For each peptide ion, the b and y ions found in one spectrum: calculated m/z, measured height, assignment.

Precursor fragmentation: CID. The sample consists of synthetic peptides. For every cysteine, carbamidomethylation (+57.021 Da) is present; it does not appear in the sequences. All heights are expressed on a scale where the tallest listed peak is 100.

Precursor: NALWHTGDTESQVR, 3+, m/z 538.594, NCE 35
    175.119[1%] (y1)
    186.087[6%] (b2)
    245.143[1%] (y4^2+)
    274.187[2%] (y2)
    299.171[10%] (b3)
    360.188[2%] (y6^2+)
    402.246[3%] (y3)
    417.701[1%] (y7^2+)
    446.212[2%] (y8^2+)
    448.206[4%] (b8^2+)
    485.251[2%] (b4)
    489.278[17%] (y4)
    496.736[2%] (y9^2+)
    498.730[4%] (b9^2+)
    563.252[6%] (b10^2+)
    565.265[6%] (y10^2+)
    618.321[4%] (y5)
    622.310[1%] (b5)
    658.305[38%] (y11^2+)
    670.797[1%] (b12^2+)
    714.847[100%] (y12^2+)
    719.368[6%] (y6)
    720.331[4%] (b13^2+)
    750.365[5%] (y13^2+)
    891.417[1%] (y8)
    895.406[1%] (b8)

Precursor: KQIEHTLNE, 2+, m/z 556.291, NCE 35
    257.161[3%] (b2)
    262.103[57%] (y2)
    369.201[10%] (b6^2+)
    370.245[13%] (b3)
    371.672[3%] (y6^2+)
    375.187[10%] (y3)
    425.743[20%] (b7^2+)
    476.235[17%] (y4)
    482.764[100%] (b8^2+)
    492.243[40%] (y8^2+)
    499.287[17%] (b4)
    613.294[27%] (y5)
    636.346[37%] (b5)
    737.394[20%] (b6)
    742.337[17%] (y6)
    850.478[73%] (b7)
    855.421[20%] (y7)
    964.521[3%] (b8)
    983.479[23%] (y8)

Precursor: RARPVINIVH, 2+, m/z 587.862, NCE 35
    228.146[4%] (b2)
    255.145[8%] (y2)
    384.247[12%] (b3)
    396.242[8%] (y7^2+)
    404.251[8%] (b7^2+)
    460.793[35%] (b8^2+)
    474.293[8%] (y8^2+)
    481.299[4%] (b4)
    510.327[100%] (b9^2+)
    791.477[15%] (y7)
    920.579[4%] (b8)
    1019.647[27%] (b9)

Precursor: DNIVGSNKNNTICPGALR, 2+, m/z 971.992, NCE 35
    288.203[2%] (y2)
    343.161[18%] (b3)
    359.240[2%] (y3)
    416.262[6%] (y4)
    442.230[4%] (b4)
    471.736[2%] (b9^2+)
    499.251[2%] (b5)
    513.314[96%] (y5)
    586.283[2%] (b6)
    622.332[6%] (y11^2+)
    673.345[100%] (y6)
    679.354[6%] (y12^2+)
    700.326[4%] (b7)
    715.838[6%] (b13^2+)
    722.870[8%] (y13^2+)
    751.381[51%] (y14^2+)
    786.429[22%] (y7)
    792.875[20%] (b15^2+)
    828.421[8%] (b8)
    887.477[20%] (y8)
    942.464[14%] (b9)
    1001.520[25%] (y9)
    1056.507[8%] (b10)
    1115.563[47%] (y10)
    1157.555[4%] (b11)
    1243.658[14%] (y11)
    1270.639[6%] (b12)
    1357.700[8%] (y12)
    1430.669[6%] (b13)
    1444.733[8%] (y13)
    1501.754[20%] (y14)
    1584.744[4%] (b15)
    1600.822[2%] (y15)